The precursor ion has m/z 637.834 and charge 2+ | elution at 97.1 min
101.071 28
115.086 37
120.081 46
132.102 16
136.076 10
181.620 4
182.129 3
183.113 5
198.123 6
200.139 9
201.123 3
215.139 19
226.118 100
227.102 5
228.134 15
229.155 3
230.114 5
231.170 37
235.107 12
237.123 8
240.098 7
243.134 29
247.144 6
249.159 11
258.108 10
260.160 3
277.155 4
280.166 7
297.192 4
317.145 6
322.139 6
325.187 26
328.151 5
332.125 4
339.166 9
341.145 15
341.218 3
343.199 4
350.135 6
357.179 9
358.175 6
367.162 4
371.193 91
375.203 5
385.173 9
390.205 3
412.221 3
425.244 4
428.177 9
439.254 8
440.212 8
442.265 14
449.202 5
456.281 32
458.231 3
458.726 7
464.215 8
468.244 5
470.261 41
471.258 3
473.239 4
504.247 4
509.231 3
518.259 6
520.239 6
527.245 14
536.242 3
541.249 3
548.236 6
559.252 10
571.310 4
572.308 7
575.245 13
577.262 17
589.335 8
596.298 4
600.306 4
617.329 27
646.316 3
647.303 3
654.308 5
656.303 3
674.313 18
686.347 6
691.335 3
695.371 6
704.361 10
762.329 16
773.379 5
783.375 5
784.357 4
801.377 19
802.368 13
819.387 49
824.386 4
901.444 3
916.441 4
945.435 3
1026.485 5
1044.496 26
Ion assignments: 101.071 is Imm-Q, 120.081 is Imm-F, 132.102 is y1, 198.123 is int PQ-CO, 200.139 is int QV-CO, 215.139 is a2, 226.118 is int PQ, 228.134 is int QV, 230.114 is int EQ-CO, 231.170 is y2, 235.107 is int FS, 240.098 is int EQ-H2O, 243.134 is b2, 247.144 is int VF, 258.108 is int EQ, 325.187 is int PQV, 332.125 is int FSD-H2O, 339.166 is int EQV-H2O, 341.145 is int DPQ, 341.218 is y3-H2O, 343.199 is a3, 350.135 is int FSD, 357.179 is int EQV, 371.193 is b3, 375.203 is int QVF, 428.177 is int SDPQ, 439.254 is y4-NH3, 440.212 is int DPQV, 442.265 is a4, 449.202 is int VFSD, 456.281 is y4, 470.261 is b4, 504.247 is int EQVF, 571.310 is y5, 589.335 is a5, 600.306 is b5-NH3, 617.329 is b5, 686.347 is b6-H2O, 704.361 is b6, 801.377 is b7-H2O, 802.368 is b7-NH3, 819.387 is b7, 916.441 is b8, 1026.485 is b9-H2O, 1044.496 is b9
ID: LEQVFSDPQVL [confident]
Modified residues: none; Molecular formula: C58H91N13O19; Calculated monoisotopic mass: 1273.6554 Da; Cleavages seen: 9 of 10; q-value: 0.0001; From protein: ATP synthase subunit delta, chloroplastic (ATPD, Q9SSS9); Protein's organism: Arabidopsis thaliana; Neutral mass: 1273.653 Da; Peptide ends: one end was not made by the enzyme

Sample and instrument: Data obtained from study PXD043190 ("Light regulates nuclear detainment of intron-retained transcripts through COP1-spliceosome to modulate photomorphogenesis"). Sample source (organism): Arabidopsis thaliana. Protein digestion was performed with trypsin. Run on Orbitrap Fusion, fragmented with HCD.